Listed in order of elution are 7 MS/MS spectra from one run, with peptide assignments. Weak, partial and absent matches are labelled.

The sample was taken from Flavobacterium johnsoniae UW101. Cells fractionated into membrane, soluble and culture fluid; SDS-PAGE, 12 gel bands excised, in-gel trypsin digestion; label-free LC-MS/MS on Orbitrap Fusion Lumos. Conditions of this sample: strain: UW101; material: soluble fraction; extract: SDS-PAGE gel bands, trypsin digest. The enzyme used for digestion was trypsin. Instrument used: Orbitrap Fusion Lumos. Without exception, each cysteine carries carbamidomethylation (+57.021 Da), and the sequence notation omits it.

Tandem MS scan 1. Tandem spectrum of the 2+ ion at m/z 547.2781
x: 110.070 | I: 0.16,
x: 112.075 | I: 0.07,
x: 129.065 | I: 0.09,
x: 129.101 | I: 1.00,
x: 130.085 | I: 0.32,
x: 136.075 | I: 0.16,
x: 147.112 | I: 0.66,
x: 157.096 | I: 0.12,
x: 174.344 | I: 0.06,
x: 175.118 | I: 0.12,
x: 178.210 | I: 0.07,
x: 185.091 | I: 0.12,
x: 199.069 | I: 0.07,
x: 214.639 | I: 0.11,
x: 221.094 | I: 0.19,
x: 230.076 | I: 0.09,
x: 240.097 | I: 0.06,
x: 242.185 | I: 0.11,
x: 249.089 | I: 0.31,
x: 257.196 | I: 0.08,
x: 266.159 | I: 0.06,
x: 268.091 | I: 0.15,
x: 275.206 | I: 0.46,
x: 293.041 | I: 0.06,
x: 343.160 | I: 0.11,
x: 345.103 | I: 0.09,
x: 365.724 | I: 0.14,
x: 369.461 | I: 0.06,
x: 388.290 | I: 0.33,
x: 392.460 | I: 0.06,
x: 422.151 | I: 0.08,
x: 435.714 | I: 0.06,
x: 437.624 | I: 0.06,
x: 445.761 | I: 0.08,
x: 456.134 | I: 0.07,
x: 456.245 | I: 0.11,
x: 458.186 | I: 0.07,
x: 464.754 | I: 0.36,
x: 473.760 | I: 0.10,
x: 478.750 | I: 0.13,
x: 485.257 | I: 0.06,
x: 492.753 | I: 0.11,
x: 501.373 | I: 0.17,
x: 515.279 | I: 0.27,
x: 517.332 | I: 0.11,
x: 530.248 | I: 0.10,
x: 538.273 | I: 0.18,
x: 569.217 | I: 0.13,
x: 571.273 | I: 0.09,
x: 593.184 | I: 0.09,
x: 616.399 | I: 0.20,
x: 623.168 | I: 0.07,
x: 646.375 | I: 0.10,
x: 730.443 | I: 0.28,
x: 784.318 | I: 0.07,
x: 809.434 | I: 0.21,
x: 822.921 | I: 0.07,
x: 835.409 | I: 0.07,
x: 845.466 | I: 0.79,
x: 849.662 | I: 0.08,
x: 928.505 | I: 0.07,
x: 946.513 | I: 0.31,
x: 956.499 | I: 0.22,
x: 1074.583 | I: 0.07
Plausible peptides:
- M(ox)TN(deam)NDILKK	almost certain
Share of listed intensity explained: 67%
Taxon: Flavobacterium johnsoniae
Stretches of unproven order: none
Annotation: y1 +K at 147.11, y2 +K at 275.21, y3 +L at 388.29, y4 +I at 501.37, y5 +D at 616.40, y6 +N at 730.44, y6++ at 365.72, y7 +N(deam) at 845.47, y8 +T at 946.51, y8++ at 473.76, b2 +M(ox)T at 249.09, b5 +N(deam)ND at 593.18, y1-H2O at 129.10, y1-NH3 at 130.09, y2-H2O at 257.20, y8-H2O at 928.51, y8-H2O++ at 464.75, b2-CH4SO at 185.09, a2 at 221.09, precursor-CH4SO++ at 515.28, precursor-H2O++ at 538.27, internal N(deam)N at 230.08, internal LK at 242.19, internal NDI at 343.16, internal N(deam)ND at 345.10, internal NDIL at 456.25, internal N(deam)NDI at 458.19

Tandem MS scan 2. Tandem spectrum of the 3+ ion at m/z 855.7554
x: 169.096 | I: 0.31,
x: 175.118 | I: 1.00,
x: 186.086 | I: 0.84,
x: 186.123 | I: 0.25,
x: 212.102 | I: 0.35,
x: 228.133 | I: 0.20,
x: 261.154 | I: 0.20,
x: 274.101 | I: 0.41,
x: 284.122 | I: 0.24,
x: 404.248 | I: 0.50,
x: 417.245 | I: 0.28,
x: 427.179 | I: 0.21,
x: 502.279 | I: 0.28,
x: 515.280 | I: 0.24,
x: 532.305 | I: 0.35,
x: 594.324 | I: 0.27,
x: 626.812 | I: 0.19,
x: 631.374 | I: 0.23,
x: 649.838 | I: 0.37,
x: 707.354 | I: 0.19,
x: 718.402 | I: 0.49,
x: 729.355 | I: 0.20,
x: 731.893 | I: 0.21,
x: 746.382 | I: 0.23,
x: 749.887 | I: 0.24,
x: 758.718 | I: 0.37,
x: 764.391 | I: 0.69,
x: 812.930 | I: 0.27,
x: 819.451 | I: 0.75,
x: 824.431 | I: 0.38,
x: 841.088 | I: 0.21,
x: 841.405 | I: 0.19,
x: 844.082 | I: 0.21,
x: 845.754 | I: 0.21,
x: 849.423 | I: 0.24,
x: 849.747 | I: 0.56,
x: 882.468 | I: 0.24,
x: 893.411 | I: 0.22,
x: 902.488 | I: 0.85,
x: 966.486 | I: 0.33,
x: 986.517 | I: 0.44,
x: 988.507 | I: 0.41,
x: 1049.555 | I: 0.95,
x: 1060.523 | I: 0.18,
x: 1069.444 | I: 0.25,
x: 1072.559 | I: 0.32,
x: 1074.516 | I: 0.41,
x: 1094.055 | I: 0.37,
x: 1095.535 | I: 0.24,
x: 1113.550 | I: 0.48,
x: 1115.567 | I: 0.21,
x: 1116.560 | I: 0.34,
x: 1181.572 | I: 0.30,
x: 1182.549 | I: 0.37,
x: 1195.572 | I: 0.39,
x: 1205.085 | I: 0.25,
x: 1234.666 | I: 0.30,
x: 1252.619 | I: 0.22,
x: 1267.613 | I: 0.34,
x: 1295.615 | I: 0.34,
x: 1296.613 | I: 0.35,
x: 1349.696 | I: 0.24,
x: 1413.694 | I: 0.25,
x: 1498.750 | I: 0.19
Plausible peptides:
- SGESPNPDRELIHESLRTEIER via the M+1 peak	highly likely
Share of listed intensity explained: 37%
Taxon: Flavobacterium johnsoniae
Stretches of unproven order: S1-E3, S4-R9, H13-E14, S15-E19, I20-E21
Annotation: y1 +R at 175.12, y3 +IE at 417.25, y8++ at 502.28, y13++ at 812.93, y19+++ at 764.39, b3 +SGE at 274.10, b10 at 1069.44, b12 +LI at 1295.62, b19++ at 1074.52, b21++ +IE at 1195.57, y8-NH3 at 986.52, y9-NH3 at 1115.57, y10-NH3 at 1252.62, y10-NH3++ at 626.81, y14-NH3++ at 882.47, y16-NH3++ at 988.51, y18-NH3++ at 1094.06, a12 at 1267.61, precursor-H2O+++ at 849.42, precursor-NH3+++ at 849.75, y9-NH3 M+1 at 1116.56, b12 M+1 at 1296.61

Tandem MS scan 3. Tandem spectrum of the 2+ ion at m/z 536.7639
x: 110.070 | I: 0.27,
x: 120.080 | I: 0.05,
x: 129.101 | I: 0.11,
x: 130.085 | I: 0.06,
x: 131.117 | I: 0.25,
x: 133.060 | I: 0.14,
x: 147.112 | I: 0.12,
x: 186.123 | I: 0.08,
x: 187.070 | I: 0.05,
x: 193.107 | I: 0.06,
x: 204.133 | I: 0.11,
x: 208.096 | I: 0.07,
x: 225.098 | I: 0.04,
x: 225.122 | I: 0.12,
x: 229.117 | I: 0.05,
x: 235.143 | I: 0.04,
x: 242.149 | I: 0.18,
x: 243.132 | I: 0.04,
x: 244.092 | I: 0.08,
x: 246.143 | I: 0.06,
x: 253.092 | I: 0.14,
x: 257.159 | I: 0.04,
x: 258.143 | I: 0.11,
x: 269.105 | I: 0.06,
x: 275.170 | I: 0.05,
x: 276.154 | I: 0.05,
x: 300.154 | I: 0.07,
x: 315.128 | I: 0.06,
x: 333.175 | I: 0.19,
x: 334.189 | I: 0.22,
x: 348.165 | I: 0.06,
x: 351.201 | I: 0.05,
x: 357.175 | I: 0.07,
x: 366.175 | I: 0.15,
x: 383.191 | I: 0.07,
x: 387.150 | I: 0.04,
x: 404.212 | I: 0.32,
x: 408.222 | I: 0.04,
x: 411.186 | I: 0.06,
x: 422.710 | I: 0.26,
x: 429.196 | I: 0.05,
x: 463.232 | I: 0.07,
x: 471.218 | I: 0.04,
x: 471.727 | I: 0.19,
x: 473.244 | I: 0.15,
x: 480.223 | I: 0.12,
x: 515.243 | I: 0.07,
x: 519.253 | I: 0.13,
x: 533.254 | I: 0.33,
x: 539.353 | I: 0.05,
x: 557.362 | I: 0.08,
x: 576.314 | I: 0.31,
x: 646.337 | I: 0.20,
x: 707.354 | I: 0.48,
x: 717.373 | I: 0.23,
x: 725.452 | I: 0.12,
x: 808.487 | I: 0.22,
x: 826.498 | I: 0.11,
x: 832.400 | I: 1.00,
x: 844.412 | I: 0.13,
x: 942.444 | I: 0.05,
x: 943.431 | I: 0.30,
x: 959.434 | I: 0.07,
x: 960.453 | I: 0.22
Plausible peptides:
- IDHMLEMR(me2)	highly likely
Share of listed intensity explained: 26%
Taxon: Flavobacterium johnsoniae
Stretches of unproven order: M7-R8
Annotation: y2 +MR(me2) at 334.19, y3 +E at 463.23, y4 +L at 576.31, y5 +M at 707.35, y6 +H at 844.41, y6++ at 422.71, y7 +D at 959.43, y7++ at 480.22, b2 +ID at 229.12, b3 +H at 366.18, y1-NH3 at 186.12, y7-H2O++ at 471.22, b3-H2O at 348.17, H immonium at 110.07

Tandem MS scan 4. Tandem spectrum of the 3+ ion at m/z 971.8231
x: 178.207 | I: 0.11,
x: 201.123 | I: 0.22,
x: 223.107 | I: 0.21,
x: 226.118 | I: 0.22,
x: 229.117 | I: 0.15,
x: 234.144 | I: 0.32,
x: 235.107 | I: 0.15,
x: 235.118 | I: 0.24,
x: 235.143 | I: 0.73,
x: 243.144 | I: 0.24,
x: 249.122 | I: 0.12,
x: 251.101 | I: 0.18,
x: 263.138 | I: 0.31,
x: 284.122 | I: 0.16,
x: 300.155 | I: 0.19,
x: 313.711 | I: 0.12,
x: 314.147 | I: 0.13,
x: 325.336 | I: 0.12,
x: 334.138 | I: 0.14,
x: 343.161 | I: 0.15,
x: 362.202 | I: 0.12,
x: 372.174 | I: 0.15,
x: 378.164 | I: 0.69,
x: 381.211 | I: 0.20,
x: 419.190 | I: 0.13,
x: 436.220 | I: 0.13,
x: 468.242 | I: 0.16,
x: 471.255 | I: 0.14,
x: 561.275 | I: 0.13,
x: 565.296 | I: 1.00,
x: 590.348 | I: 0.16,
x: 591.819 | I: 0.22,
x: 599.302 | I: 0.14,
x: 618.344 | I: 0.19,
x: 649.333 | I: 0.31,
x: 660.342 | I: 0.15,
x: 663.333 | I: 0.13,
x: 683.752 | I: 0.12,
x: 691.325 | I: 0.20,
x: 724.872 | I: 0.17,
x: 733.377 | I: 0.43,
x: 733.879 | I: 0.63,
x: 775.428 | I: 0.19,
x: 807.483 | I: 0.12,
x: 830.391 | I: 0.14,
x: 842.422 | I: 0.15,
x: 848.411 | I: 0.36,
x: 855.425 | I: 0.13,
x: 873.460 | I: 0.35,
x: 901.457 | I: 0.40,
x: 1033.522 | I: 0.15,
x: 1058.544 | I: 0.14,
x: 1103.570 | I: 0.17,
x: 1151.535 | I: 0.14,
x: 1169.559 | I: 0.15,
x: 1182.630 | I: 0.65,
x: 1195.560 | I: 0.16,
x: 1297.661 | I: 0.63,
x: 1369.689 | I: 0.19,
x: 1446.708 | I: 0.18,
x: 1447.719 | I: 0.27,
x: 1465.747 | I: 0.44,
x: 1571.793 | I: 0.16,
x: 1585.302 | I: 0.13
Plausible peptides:
- YVDLNKDLAAVEDPAN(deam)GGRHPLPSFSK via the M+2 peak	highly likely
Share of listed intensity explained: 59%
Taxon: Flavobacterium johnsoniae
Stretches of unproven order: Y1-V2, L4-K6, L8-A10, V11-D13, P14-A15, G17-H20, P21-L22, S26-K27
Annotation: y2 +SK at 234.14, y3 +F at 381.21, y4 +S at 468.24, y5 +P at 565.30, y7 +PL at 775.43, y11 at 1182.63, y11++ at 591.82, y12 +N(deam) at 1297.66, y12++ at 649.33, y14 +PA at 1465.75, b2 +YV at 263.14, b3 +D at 378.16, b6 +LNK at 733.38, b7 +D at 848.41, b10 +LAA at 1103.57, b13 +VED at 1446.71, a2 at 235.14, internal DL-CO at 201.12, internal DL at 229.12, internal SF at 235.11, internal HP at 235.12, internal NK at 243.14, internal DPA at 284.12, internal DLA at 300.16, internal DLN at 343.16, internal PSFS at 419.19, internal DLNK at 471.26, b13 M+1 at 1447.72

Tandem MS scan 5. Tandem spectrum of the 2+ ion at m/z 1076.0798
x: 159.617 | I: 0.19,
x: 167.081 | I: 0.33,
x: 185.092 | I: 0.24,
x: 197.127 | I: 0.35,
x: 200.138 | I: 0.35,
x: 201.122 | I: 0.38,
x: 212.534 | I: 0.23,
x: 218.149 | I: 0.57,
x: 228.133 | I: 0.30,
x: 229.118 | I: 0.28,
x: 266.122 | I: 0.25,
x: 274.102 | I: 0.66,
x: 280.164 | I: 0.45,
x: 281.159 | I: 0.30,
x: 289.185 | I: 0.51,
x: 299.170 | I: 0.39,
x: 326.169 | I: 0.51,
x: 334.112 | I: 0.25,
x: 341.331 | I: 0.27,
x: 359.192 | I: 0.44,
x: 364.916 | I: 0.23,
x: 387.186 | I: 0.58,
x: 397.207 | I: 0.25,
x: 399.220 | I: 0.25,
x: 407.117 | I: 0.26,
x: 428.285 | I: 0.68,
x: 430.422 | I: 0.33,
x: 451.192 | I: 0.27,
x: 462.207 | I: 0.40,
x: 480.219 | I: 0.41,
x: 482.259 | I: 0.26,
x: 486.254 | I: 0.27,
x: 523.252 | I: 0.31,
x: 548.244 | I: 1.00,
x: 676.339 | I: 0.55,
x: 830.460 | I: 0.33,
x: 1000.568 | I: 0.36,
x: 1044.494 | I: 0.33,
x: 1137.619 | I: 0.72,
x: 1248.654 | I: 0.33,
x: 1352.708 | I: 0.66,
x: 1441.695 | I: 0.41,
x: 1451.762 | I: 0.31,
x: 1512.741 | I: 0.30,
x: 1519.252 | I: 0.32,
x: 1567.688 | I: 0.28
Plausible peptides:
- LSPSLTTVSQHGIE(me)IGEVAAK	less likely
- LSPSLTTVSQHGIEIGE(me)VAAK	less likely
These differ only in where the modification sits.
Annotation (first sequence): y2 +AK at 218.15, y3 +A at 289.19, y8 at 830.46, y10 +GI at 1000.57, y11 +H at 1137.62, y13 +SQ at 1352.71, b2 +LS at 201.12, y2-H2O at 200.14, y12-NH3 at 1248.65, b3-H2O at 280.16, internal PSLT at 399.22

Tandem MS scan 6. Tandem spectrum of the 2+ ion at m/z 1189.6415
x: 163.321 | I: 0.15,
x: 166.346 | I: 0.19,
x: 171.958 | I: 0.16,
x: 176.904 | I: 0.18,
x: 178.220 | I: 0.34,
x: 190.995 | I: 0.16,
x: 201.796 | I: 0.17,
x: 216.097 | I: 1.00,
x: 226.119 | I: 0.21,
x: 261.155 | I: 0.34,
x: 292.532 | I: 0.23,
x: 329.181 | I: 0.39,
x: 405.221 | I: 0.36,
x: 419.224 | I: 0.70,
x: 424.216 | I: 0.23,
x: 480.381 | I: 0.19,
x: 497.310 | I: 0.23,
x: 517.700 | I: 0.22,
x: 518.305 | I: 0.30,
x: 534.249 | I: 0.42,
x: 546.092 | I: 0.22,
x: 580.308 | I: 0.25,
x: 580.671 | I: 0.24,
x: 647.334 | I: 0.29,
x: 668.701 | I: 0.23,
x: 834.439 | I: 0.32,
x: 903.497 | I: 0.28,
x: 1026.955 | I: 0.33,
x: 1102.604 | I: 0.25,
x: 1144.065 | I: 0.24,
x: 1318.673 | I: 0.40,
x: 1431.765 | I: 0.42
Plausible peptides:
- TNITPAVHIITDLS(fo)KVIDGTNK	less likely
- TNITPAVHIITDLSK(fo)VIDGTNK	less likely
These differ only in where the modification sits.
Annotation (first sequence): y2 +NK at 261.16, y4 +GT at 419.22, y5 +D at 534.25, y6 +I at 647.33, y10 at 1102.60, y12 +TD at 1318.67, y13 +I at 1431.77, b2 +TN at 216.10, b3 +I at 329.18, b8 at 834.44, b6-H2O at 580.31, internal PAVH at 405.22, internal PAVHI at 518.31

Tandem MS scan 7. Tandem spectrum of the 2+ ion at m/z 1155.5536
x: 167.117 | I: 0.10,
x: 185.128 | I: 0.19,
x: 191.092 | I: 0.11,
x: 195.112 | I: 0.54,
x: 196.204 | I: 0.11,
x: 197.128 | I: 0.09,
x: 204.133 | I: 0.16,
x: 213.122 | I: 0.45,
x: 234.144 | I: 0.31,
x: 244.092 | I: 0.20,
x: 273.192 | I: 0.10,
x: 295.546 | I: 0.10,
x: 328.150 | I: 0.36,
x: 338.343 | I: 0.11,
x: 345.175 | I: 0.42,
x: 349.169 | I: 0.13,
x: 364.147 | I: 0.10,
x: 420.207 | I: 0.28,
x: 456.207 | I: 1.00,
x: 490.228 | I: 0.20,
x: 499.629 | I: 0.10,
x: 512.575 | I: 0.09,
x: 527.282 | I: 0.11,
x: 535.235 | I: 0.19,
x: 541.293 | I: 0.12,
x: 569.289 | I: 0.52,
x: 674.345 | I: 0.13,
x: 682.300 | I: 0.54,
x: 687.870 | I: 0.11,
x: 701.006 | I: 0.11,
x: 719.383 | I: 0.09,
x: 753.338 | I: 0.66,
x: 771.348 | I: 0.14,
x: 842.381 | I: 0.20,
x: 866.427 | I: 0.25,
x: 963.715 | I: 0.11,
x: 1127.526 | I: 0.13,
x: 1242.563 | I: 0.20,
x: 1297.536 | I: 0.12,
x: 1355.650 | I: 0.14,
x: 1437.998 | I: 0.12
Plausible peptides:
- (ac)-VADQISDALIDNFLAFDADSK	highly likely
Share of listed intensity explained: 73%
Taxon: Flavobacterium johnsoniae
Stretches of unproven order: V1-A2, S6-D7, N12-F13, S20-K21
Annotation: y2 +SK at 234.14, y3 +D at 349.17, y4 +A at 420.21, y5 +D at 535.24, y6 +F at 682.30, y7 +A at 753.34, y8 +L at 866.43, y10 +NF at 1127.53, y11 +D at 1242.56, y12 +I at 1355.65, b2 +(ac)-VA at 213.12, b3 +D at 328.15, b4 +Q at 456.21, b5 +I at 569.29, b7 +SD at 771.35, b8 +A at 842.38, b2-H2O at 195.11, a2 at 185.13, a5 at 541.29, internal DQ at 244.09, internal IDNF at 490.23